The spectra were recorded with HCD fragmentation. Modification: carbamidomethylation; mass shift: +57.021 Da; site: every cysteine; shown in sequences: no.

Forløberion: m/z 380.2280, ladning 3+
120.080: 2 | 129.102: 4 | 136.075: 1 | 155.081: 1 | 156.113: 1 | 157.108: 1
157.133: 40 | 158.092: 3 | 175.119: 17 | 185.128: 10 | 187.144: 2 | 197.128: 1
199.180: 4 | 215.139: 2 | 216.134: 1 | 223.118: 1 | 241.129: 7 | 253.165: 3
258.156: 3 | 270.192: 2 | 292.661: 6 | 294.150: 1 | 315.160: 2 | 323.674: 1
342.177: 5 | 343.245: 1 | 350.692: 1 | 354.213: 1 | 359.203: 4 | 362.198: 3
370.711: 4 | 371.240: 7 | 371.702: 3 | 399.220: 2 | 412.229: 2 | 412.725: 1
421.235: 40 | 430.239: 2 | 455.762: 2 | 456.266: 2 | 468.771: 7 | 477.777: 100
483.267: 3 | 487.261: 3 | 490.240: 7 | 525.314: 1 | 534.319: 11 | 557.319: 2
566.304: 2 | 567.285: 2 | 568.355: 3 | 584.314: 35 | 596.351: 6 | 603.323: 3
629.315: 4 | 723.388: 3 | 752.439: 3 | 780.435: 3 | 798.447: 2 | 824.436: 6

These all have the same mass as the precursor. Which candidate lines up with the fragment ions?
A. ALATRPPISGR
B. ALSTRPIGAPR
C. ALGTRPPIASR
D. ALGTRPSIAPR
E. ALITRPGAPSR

E
The number of matched b and y ions is 5 for A, 4 for B, 5 for C, 5 for D and 11 for E.

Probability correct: 99%
Fragment ions: 477.777 y9++ | 157.133 a2 | 421.235 y8++ | 584.314 y6 | 175.119 y1 | 534.319 y10++ | 185.128 b2 | 371.240 int. ITR | 468.771 y9-H2O++ | 292.661 y6++ | 824.436 y8-NH3 | 342.177 y3-NH3 | 370.711 y7++ | 359.203 y3 | 258.156 int. TR | 362.198 y7-NH3++ | 487.261 y5 | 723.388 y7-NH3 | 158.092 y1-NH3 | 412.229 y4-H2O | 187.144 int. IT-CO | 215.139 int. IT | 567.285 y6-NH3 | 566.304 y6-H2O | 430.239 y4 | 157.108 y1-H2O | 525.314 y10-H2O++ | 197.128 int. IT-H2O | 412.725 y8-NH3++ | 155.081 int. PG